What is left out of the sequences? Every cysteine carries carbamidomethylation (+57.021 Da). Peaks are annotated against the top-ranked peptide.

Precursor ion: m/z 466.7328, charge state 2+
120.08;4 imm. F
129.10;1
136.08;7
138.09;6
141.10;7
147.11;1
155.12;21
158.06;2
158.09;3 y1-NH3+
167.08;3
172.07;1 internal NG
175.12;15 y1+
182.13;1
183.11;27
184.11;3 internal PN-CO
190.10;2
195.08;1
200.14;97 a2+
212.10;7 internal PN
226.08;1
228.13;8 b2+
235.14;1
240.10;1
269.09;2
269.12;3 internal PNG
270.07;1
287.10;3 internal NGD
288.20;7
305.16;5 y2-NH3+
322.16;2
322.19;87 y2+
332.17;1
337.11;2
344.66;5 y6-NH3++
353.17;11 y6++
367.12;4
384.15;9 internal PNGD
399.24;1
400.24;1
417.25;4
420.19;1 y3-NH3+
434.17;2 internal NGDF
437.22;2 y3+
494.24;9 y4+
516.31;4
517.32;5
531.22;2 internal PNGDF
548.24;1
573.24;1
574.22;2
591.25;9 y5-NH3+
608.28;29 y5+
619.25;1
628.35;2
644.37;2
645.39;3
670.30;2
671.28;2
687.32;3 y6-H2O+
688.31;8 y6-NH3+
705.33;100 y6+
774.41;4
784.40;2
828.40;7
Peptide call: NLPNGDFR
Certainty: very strong, 99%
Mods: none
Chemical formula: C40H61N13O13
Calculated monoisotopic mass: 931.4512 Da
Error: -0.1 ppm
Share of listed intensity explained: 74%
Bonds covered: 6 of 7
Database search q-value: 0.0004
Precursor neutral mass: 931.451 Da

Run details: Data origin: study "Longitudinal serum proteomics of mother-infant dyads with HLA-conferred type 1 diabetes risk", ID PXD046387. The sample derives from Homo sapiens. Sample details: material: serum; clinical group: HLA-conferred type 1 diabetes risk. Peptides were produced with trypsin as the protease. Spectra from Q Exactive HF, fragmentation method HCD.